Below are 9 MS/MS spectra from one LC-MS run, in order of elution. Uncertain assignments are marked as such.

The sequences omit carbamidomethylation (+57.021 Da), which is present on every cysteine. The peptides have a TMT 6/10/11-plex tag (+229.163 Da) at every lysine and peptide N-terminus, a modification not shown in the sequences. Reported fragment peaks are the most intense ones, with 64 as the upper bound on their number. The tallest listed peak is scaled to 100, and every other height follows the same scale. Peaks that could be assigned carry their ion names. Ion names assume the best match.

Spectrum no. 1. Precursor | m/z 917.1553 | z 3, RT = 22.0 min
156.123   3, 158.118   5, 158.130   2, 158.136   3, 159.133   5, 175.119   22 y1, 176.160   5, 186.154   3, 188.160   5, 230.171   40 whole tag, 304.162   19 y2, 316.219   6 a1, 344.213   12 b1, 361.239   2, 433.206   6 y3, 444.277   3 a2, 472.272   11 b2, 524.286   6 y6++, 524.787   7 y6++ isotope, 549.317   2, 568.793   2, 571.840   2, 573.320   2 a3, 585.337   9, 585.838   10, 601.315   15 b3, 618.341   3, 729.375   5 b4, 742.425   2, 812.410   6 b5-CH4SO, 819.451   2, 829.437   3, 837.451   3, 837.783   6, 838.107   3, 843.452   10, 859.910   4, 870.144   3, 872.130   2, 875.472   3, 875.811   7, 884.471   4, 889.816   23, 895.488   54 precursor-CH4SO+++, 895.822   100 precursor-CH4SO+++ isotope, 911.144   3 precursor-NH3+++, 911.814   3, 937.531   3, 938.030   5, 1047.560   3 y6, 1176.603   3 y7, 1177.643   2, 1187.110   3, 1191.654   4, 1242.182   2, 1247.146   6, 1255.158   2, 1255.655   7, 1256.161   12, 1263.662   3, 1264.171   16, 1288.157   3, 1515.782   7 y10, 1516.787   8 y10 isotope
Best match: NQEQM(ox)KPLEEKQEEER with an M+1 precursor [firm]
Intensity explained: 62%
Protein's organism: Mus musculus
Stretches of unproven order: M5-K6, P7-E9, K11-E13

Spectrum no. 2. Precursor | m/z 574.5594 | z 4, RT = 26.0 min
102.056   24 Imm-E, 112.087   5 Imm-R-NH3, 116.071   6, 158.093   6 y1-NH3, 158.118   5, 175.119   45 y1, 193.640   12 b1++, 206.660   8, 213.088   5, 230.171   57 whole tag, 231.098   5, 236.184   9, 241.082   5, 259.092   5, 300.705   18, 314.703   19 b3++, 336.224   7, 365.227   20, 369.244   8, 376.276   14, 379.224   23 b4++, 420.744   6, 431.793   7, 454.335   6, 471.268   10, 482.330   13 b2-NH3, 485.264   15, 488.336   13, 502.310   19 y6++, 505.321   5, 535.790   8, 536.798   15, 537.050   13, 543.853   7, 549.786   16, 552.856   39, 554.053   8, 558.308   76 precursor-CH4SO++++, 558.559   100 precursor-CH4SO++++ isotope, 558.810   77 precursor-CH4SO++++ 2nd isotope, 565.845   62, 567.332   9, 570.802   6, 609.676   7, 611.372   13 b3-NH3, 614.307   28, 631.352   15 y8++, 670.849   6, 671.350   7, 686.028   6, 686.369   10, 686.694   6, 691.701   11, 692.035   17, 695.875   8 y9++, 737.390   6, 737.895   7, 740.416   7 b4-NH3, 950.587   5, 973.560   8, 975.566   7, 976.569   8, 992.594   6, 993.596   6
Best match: RIEEM(ox)EEELQKTER with an M+1 precursor [firm]
Intensity explained: 50%
Protein's organism: Mus musculus
Stretches of unproven order: I2-E3, L9-E13

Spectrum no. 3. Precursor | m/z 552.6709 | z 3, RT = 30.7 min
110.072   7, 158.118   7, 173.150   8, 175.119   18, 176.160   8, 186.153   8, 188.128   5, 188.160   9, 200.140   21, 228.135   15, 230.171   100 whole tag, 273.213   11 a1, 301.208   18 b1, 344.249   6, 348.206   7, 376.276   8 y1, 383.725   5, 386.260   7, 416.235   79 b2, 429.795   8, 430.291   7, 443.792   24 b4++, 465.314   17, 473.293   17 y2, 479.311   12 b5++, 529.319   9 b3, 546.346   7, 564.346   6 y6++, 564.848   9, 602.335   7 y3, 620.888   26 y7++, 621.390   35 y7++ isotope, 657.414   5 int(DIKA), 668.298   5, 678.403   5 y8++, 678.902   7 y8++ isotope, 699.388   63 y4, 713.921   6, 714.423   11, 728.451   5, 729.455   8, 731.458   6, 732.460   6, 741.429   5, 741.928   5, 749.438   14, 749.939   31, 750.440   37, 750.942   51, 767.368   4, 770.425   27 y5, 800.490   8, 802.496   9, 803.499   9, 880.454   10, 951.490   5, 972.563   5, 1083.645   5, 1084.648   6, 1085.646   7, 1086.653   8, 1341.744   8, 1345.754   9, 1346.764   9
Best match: ADIKAPED(-h2o)K [good]
Mass error: +2.8 ppm
Intensity explained: 49%
Protein's organism: Mus musculus
Stretches of unproven order: none

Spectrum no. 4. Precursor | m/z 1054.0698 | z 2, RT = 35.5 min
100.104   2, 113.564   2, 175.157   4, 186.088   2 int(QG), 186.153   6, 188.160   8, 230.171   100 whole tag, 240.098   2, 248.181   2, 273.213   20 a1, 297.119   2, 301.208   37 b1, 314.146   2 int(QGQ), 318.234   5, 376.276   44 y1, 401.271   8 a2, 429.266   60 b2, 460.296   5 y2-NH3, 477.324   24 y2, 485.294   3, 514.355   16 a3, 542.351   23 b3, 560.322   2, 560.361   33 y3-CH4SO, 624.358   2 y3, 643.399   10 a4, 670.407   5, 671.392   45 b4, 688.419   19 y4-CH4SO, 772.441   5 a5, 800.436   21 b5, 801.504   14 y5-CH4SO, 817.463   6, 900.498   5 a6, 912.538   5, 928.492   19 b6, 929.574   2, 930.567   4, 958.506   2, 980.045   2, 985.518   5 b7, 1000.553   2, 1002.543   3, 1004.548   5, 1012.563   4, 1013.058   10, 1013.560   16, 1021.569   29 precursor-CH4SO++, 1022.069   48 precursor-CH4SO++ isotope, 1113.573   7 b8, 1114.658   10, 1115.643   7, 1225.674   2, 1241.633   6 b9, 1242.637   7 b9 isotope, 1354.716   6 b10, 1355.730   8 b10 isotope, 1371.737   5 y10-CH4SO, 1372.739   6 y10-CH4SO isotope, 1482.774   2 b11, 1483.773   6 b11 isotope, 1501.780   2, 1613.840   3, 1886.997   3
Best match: AQLEEQGQQLQM(ox)TK with an M+1 precursor [firm]
Intensity explained: 83%
Protein's organism: Mus musculus
Stretches of unproven order: none

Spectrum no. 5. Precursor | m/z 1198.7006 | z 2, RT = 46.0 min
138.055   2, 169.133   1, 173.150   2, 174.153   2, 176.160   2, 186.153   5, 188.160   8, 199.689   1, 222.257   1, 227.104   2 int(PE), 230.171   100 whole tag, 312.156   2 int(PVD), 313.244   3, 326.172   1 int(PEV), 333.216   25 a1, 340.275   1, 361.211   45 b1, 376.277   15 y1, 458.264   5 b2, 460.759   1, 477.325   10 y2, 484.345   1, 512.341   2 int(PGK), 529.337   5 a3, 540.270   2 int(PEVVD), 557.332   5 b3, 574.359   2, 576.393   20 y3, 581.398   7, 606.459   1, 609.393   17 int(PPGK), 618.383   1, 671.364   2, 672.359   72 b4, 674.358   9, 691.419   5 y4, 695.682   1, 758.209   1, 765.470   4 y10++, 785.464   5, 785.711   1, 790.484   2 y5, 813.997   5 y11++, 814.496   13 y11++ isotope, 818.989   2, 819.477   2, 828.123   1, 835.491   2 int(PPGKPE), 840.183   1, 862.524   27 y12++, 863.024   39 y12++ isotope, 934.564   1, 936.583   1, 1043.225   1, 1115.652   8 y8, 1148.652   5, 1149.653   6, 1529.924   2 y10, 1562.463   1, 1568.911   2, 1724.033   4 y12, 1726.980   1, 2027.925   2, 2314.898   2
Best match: MPVDPPGKPEVVDVTK with an M+1 precursor [firm]
Intensity explained: 83%
Protein's organism: Mus musculus
Stretches of unproven order: G7-K8, P9-V11

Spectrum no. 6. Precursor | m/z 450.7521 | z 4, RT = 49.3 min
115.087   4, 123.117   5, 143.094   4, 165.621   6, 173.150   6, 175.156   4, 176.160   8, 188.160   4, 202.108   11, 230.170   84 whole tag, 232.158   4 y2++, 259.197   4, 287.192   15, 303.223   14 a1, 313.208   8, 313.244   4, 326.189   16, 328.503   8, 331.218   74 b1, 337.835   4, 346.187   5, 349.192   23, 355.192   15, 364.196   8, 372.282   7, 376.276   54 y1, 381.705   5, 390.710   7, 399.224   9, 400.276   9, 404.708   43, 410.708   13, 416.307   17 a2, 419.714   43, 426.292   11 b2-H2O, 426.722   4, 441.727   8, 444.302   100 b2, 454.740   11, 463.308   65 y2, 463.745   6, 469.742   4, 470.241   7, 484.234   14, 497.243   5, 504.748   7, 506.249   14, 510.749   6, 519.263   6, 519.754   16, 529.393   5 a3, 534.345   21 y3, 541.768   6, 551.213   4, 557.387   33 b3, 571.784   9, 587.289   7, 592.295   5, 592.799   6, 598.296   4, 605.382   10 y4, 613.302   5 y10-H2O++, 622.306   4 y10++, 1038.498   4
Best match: TLLASEEAIAASK and a calcium ion in place of two protons (+37.947 Da), position not fixed by the fragments [good]
Protein's organism: Mus musculus

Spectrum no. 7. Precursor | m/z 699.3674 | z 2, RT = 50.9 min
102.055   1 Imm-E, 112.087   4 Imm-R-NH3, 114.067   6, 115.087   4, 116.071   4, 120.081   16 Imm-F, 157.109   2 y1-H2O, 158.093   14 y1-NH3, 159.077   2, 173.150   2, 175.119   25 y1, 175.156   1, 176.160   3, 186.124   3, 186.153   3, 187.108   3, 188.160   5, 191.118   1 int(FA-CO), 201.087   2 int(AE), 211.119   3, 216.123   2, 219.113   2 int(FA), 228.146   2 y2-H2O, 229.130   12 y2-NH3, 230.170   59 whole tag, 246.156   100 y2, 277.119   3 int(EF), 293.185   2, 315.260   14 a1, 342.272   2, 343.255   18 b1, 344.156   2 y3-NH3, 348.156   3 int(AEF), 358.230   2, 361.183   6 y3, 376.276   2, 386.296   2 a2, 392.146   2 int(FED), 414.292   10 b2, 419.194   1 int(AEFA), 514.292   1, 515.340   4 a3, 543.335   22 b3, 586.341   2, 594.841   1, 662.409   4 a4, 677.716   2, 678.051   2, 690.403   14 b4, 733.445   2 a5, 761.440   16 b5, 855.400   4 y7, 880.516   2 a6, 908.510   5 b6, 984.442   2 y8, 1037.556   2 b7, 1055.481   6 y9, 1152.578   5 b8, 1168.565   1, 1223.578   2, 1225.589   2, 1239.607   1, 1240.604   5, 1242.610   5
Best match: IAEFAFEDAR [fair]

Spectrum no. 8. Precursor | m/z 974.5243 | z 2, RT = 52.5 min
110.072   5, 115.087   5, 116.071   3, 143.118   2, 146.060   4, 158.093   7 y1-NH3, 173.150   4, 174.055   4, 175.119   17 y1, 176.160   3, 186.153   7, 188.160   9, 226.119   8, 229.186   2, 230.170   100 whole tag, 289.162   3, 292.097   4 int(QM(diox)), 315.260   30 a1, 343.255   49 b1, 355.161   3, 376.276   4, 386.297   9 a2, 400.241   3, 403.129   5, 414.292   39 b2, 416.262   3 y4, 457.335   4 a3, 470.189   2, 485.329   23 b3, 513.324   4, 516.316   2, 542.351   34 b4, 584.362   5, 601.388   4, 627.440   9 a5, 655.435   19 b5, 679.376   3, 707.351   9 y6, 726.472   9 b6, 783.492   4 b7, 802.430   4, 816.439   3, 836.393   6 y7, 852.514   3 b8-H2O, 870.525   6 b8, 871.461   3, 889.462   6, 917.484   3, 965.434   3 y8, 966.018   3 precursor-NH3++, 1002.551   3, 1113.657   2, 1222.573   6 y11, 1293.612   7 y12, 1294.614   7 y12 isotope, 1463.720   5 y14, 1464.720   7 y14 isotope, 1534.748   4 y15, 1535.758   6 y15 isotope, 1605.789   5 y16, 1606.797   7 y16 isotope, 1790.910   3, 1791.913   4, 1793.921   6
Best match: LAAGLAGSLEEQM(diox)AGLR [good]
Mass error: +2.2 ppm
Intensity explained: 77%
Protein's organism: Mus musculus
Stretches of unproven order: Q12-M13, A14-L16

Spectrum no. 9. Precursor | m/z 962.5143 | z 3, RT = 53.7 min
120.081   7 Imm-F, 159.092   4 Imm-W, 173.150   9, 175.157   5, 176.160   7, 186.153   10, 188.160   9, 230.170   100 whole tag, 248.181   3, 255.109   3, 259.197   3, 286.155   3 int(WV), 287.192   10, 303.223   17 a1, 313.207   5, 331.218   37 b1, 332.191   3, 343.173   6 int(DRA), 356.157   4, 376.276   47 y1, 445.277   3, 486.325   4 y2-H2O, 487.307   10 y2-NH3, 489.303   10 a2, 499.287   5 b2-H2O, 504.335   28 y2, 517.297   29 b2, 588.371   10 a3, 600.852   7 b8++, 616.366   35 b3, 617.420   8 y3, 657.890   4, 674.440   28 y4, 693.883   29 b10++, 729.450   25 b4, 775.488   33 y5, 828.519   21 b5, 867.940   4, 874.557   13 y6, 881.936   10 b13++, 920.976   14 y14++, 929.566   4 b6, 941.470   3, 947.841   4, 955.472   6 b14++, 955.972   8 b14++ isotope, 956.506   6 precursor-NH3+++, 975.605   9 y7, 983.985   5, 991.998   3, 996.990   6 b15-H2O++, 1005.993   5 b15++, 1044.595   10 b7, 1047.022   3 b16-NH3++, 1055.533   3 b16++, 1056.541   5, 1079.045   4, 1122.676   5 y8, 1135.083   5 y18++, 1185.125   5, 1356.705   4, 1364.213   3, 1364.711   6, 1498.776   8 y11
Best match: TWVLVTDRADSCEFTVTGLQK with an M+1 precursor [firm]
Intensity explained: 83%
Protein's organism: Mus musculus
Stretches of unproven order: A9-D10, S11-E13

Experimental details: Material from Mus musculus was analysed. Conditions of this sample: strain: C57BL/6 background; material: tibialis anterior muscle; health: mixed: healthy and Duchenne muscular dystrophy models; time: 16 weeks of age; multiplexed genotypes: wild type, mdx, mdx52 (3 mice each); fraction: IEF fraction 52. The peptides result from digestion with trypsin. Fragmentation by HCD; spectra measured on Q Exactive.